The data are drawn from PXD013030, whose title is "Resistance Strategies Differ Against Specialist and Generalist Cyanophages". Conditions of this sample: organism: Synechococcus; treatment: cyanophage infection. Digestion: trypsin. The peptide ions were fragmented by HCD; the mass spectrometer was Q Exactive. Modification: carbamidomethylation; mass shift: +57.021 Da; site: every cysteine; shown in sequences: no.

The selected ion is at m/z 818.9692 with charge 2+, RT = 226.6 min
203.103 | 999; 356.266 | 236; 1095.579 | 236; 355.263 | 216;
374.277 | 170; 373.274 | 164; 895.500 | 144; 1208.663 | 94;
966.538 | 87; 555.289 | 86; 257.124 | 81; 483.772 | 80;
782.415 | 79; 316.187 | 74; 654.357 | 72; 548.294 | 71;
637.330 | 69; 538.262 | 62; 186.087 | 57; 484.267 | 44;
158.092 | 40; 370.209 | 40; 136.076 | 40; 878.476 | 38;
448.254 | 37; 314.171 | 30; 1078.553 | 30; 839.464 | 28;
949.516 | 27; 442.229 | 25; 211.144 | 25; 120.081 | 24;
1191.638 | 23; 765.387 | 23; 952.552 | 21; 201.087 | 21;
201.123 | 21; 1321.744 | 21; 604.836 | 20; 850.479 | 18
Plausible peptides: unassigned
Neutral mass: 1635.924 Da